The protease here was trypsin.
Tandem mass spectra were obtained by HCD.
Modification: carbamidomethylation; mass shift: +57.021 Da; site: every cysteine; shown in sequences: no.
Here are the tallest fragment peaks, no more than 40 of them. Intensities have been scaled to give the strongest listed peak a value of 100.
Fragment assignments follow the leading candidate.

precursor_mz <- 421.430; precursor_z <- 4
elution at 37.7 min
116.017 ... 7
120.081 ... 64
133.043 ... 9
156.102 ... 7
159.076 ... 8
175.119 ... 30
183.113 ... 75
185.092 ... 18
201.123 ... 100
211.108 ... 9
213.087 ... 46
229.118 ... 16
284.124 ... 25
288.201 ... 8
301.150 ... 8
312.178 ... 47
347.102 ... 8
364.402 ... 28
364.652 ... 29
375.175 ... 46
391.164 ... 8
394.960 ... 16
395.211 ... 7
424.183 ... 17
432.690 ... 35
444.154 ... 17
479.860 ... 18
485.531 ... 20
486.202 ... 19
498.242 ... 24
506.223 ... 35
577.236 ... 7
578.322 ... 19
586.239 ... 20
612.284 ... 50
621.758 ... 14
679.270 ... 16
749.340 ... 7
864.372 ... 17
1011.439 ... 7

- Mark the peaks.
  y1 +R = 175.119; y2 +H = 312.178; y4 +GE = 498.242; y5 +N = 612.284; y6 +H = 749.340; y6++ = 375.175; y7 +N[+0.9840] = 864.372; y7++ = 432.690; y8 +F = 1011.439; y8++ = 506.223; y9++ +C = 586.239; y9+++ = 391.164; y11++ +DA = 679.270; y12+++ +P = 485.531; y12++++ = 364.402; b2 +EV = 229.118; y9-H2O++ = 577.236; b2-H2O = 211.108; a2 = 201.123; int. PD-CO = 185.092; int. PD = 213.087; int. PDA = 284.124; int. DAC = 347.102; int. PDAC = 444.154; Imm-F = 120.081; Imm-C(cam) = 133.043; y12++++ isotope = 364.652

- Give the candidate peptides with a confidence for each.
  EVPDACFN[+0.9840]HNGEHR
Est. probability: 99%